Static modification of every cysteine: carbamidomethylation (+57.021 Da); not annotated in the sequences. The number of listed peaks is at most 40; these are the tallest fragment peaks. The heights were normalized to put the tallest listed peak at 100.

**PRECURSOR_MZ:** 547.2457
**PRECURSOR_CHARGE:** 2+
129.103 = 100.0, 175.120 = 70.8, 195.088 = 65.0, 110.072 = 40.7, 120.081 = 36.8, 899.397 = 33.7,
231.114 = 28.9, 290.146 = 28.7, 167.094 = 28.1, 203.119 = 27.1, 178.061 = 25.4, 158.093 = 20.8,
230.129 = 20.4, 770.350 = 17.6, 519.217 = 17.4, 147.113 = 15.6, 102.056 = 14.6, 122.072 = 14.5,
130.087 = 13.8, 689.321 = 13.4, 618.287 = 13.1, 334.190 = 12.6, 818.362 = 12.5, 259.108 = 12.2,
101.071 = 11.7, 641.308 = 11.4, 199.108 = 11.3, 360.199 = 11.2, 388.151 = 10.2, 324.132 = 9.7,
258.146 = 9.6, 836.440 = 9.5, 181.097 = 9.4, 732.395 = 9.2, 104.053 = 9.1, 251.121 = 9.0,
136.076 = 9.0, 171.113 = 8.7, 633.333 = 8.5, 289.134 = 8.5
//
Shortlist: {"QFEAVNDDR": "probable, 90%"}
Modifications: none; Formula: C45H68N14O18; Calculated mass: 1092.4836 Da; Mass error: -6.2 ppm; Explained intensity: 31%; Cleavages seen: 6 of 8; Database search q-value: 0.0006; Protein match: mRNA processing protein (NCU00395, Q7RYR5); Position in protein: 247-255; Species: Neurospora crassa; Precursor neutral mass: 1092.477 Da
Matched peaks:
m/z 175.120: y1
m/z 290.146: y2
m/z 519.217: y4
m/z 618.287: y5
m/z 818.362: y7
m/z 689.321: b6
m/z 158.093: y1-NH3
m/z 259.108: b2-NH3
m/z 388.151: b3-NH3
m/z 101.071: a1
m/z 102.056: imm. E
m/z 120.081: imm. F

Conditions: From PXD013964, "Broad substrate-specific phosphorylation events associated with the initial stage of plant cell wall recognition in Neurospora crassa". The sample analysed here came from Neurospora crassa. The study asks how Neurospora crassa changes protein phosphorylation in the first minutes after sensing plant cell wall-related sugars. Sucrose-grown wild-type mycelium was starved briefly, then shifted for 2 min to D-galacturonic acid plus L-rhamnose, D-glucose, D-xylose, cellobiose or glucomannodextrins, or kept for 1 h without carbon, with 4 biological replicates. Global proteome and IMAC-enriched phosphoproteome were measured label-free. Mycelia lysed, reduced, alkylated, trypsin digested, C18 desalted; 200 µg peptides enriched for phosphopeptides by Fe3+-NTA IMAC; label-free LC-MS/MS on Q Exactive (HF) for global and phospho-proteome. The sample: strain: FGSC 2489; genotype: wild type; medium: Vogel's salts, pre-grown on 2% sucrose; treatment: cellobiose; dose: 0.5%; time: 2 minute. enzyme=trypsin.